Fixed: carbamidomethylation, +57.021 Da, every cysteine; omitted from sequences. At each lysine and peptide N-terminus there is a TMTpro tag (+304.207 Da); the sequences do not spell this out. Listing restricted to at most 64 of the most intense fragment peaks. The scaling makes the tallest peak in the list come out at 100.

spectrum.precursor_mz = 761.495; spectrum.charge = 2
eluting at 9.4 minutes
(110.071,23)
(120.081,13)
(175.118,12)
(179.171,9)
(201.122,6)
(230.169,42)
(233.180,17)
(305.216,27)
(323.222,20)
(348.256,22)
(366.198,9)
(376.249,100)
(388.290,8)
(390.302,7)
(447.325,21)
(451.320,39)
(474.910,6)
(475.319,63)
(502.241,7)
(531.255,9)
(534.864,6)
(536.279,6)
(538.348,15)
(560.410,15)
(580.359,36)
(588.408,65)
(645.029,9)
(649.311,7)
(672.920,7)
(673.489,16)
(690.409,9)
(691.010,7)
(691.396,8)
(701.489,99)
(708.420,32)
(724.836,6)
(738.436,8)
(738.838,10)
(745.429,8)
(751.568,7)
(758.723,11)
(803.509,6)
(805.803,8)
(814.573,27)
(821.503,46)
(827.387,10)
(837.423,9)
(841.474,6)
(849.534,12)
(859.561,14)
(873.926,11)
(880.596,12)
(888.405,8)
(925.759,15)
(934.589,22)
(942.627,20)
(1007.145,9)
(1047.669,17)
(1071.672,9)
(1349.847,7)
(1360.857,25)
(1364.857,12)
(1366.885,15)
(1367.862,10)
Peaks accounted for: 305.216 whole tag, 348.256 a1, 376.249 b1, 447.325 a2, 451.320 y1, 475.319 b2, 560.410 a3, 580.359 y2, 588.408 b3, 673.489 a4, 690.409 y3-H2O, 691.396 y3-NH3, 701.489 b4, 708.420 y3, 814.573 b5, 821.503 y4, 934.589 y5, 942.627 b6, 1047.669 y6, 1071.672 b7
Peptide: AVLLLQEK (confident)
Monoisotopic mass: 1520.9787 Da
Intensity explained: 59%
Protein match: Lanosterol synthase (LSS, P48449)
Protein's organism: Homo sapiens
Residues the ladder does not order: none

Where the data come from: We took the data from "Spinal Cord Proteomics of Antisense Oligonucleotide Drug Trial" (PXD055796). This sample is of Homo sapiens origin. Conditions of this sample: run type: fraction series; material: spinal cord tissue; extract: high-pH reversed-phase peptide fraction; fraction: 23. For digestion, trypsin was used. The spectra come from Orbitrap Astral, and fragmentation was by HCD.